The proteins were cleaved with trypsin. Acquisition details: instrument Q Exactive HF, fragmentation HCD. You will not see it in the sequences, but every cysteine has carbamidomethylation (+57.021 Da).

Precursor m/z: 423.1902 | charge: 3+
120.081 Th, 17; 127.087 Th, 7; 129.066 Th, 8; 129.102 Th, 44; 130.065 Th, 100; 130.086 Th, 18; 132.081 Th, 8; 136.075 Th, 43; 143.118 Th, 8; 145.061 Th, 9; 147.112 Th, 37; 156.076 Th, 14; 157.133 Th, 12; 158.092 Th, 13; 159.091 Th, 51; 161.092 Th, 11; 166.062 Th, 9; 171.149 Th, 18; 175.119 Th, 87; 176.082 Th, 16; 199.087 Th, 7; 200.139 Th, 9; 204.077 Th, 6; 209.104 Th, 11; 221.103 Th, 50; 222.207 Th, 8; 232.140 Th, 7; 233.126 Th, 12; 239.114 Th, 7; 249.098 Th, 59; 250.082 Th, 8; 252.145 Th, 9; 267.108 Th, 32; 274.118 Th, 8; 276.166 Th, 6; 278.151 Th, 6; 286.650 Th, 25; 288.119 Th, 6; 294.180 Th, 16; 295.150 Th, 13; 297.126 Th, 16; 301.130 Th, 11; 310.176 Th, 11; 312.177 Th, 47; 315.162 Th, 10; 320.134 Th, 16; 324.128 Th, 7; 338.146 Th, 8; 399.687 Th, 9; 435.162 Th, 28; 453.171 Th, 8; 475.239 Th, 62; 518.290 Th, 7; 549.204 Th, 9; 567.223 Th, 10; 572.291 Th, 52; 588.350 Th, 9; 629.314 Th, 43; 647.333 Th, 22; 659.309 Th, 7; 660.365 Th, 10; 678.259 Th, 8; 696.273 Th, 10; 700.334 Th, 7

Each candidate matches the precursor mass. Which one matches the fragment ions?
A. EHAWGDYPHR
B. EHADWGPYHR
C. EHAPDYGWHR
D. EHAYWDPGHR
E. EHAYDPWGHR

B, which is EHADWGPYHR. b and y ions that find a matching peak: 7 for A, 11 for B, 4 for C, 4 for D and 4 for E.

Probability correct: 99%
Annotated peaks: 175.119: y1, 312.177: y2, 475.239: y3, 572.291: y4, 286.650: y4++, 629.314: y5, 315.162: y5++, 267.108: b2, 338.146: b3, 453.171: b4, 696.273: b6, 158.092: y1-NH3, 295.150: y2-NH3, 399.687: y6-NH3++, 249.098: b2-H2O, 435.162: b4-H2O, 678.259: b6-H2O, 239.114: a2, 209.104: internal-HA, 301.130: internal-YH, 324.128: internal-HAD, 136.075: imm. Y, 159.091: imm. W